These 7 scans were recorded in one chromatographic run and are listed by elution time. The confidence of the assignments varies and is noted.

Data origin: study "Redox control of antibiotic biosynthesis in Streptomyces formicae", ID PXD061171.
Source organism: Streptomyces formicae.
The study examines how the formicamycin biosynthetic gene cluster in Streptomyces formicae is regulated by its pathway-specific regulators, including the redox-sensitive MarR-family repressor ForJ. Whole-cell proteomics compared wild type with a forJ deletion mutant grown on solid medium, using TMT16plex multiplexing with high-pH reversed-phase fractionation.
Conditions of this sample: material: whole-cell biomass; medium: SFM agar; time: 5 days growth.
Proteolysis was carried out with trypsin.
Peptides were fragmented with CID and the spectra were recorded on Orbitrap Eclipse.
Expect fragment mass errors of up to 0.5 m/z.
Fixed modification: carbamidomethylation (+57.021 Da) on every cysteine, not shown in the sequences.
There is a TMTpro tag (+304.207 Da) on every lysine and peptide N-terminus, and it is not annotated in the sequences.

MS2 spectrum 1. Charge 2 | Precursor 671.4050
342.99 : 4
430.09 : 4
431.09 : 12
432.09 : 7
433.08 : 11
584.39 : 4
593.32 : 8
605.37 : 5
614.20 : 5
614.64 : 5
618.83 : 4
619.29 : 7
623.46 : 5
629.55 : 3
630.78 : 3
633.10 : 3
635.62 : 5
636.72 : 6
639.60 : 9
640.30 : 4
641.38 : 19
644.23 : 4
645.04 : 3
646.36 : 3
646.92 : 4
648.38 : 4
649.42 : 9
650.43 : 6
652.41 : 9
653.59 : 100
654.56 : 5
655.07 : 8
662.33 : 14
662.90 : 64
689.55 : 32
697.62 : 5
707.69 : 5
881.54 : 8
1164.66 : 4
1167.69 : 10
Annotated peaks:
881.54,y9
1167.69,b9
662.33,parent-H2O^2
Rank 1: RGHTVLAGAR - 60%

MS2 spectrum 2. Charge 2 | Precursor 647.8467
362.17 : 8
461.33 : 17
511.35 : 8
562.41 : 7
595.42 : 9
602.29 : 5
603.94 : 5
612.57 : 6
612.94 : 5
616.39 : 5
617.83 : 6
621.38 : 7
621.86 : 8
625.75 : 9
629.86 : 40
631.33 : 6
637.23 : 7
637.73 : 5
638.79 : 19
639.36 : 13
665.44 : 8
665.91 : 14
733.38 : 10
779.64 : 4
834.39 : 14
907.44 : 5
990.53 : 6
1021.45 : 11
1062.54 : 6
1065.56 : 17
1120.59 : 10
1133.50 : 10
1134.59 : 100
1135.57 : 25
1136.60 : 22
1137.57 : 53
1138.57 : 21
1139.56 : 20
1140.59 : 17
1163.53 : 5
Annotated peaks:
733.38,y6
834.39,y7 +T
362.17,b1 +G
461.33,b2 +V
562.41,b3 +T
907.44,b6 +GCQ
1021.45,b7 +N
1120.59,b8 +V
638.79,parent-H2O^2
Rank 1: GVTGCQNVR - 99%
Matched intensity: 18%; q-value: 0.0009; Source protein: B12-binding domain-containing protein (KY5_0358, A0A291Q1K8)

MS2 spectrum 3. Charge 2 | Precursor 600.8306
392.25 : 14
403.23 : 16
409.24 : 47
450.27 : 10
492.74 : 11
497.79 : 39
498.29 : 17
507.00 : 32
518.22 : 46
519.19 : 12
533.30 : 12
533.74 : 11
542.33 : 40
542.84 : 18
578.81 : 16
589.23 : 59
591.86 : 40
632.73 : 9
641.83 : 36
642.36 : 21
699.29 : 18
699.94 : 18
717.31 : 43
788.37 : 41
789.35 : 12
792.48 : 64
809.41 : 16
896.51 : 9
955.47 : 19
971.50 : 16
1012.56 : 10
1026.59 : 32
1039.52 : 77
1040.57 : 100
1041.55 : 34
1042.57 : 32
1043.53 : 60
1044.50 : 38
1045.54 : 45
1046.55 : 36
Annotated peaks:
409.24,y3 +YAR
809.41,y7
392.25,b1 +S
792.48,b5
955.47,b6 +Y
1026.59,b7 +A
591.86,parent-H2O^2
Rank 1: SGLTEYAR - 90%
Matched intensity: 19%; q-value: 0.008; Source protein: Beta-lactamase-related domain-containing protein (KY5_0637, A0A291Q2D5)

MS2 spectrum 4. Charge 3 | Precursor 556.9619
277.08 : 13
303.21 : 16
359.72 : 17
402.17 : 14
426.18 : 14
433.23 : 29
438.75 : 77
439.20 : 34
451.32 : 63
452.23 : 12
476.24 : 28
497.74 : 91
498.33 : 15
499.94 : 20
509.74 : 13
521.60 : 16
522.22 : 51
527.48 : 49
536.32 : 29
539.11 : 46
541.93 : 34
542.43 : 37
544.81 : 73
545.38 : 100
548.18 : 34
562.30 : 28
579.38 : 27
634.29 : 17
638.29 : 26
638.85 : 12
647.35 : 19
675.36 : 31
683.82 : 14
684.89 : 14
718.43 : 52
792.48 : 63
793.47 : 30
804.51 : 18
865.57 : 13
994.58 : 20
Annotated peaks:
303.21,y2 +QR
402.17,y3 +V
562.30,y4 +C
675.36,y5 +L
804.51,y6 +E
476.24,y7^2 +F
433.23,b1 +Q
548.18,b2 +D
647.35,b3 +V
718.43,b4 +A
359.72,b4^2
865.57,b5 +F
994.58,b6 +E
497.74,b6^2
634.29,b8^2 +LC
683.82,b9^2 +V
545.38,b7-H2O^2
Rank 1: QDVAFELCVQR - 99%
Matched intensity: 41%; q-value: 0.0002; Source protein: Catalase (KY5_1531c, A0A291Q4C0)

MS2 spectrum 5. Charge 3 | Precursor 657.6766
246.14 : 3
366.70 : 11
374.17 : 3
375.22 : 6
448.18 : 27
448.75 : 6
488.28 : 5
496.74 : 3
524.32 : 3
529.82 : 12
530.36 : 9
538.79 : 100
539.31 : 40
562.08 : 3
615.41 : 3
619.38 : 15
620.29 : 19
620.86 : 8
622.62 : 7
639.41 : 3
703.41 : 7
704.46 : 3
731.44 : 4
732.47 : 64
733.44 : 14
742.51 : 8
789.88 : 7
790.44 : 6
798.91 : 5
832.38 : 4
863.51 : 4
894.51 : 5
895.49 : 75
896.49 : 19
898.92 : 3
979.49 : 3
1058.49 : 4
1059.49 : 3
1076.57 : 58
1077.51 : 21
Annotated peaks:
246.14,y2 +AR
375.22,y3 +E
488.28,y4 +L
703.41,y6 +NT
832.38,y7 +E
979.49,y8 +F
1076.57,y9 +P
538.79,y9^2
620.29,y10^2 +Y
619.38,b4
732.47,b5 +L
366.70,b5^2
895.49,b6 +Y
448.18,b6^2
496.74,b7^2 +P
742.51,b11^2
798.91,b12^2 +L
863.51,b13^2 +E
898.92,b14^2 +A
529.82,y9-H2O^2
733.44,b5 iso1
896.49,b6 iso1
1077.51,y9 iso1
Rank 1: DAAGLYPFENTLEAR - 99%
Matched intensity: 80%; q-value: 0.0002

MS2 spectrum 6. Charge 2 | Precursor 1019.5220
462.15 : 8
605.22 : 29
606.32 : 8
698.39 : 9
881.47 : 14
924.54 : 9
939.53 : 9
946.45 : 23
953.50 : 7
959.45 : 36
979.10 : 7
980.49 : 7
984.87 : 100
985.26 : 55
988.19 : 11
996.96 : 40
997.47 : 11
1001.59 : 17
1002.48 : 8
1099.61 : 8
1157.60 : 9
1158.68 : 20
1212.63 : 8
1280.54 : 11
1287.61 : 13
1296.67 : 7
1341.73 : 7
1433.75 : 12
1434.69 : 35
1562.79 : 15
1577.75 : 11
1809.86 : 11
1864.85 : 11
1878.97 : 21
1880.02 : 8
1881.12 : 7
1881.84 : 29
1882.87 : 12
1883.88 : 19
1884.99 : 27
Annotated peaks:
698.39,y5
939.53,y7 +LQ
1157.60,y9 +FA
1433.75,y11 +FE
605.22,b3 +GQD
881.47,b5 +FE
1099.61,b7 +FA
1212.63,b8 +L
462.15,a2
606.32,b3 iso1
Rank 1: GQDFEFALQFVNYR - 90%
Matched intensity: 16%; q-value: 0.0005

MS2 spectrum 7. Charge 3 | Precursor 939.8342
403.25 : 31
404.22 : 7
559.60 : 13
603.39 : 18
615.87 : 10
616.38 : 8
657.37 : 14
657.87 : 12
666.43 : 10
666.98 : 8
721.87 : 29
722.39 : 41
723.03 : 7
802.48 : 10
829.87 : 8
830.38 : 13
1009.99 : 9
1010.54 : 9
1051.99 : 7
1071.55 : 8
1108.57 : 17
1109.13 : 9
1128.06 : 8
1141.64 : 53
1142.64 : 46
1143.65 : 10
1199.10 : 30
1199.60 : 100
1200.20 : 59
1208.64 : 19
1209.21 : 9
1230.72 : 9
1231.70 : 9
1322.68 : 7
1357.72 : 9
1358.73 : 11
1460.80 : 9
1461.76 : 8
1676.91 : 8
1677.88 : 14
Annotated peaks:
403.25,y3 +DLR
603.39,y5 +TV
1141.64,y10
1357.72,y12 +SE
802.48,b5
1230.72,b8 +WEL
615.87,b8^2
666.43,b9^2 +T
1460.80,b10 +E
1676.91,b12 +SE
1051.99,b16^2
1108.57,b17^2 +I
1322.68,b21^2
829.87,b12-H2O^2
1142.64,y10 iso1
1231.70,b8 iso1
1461.76,b10 iso1
Rank 1: VVDALWELTESEPQAEITVDLR - 90%
Matched intensity: 38%; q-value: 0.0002; Source protein: 3-isopropylmalate dehydratase small subunit (leuD, A0A291QGB7)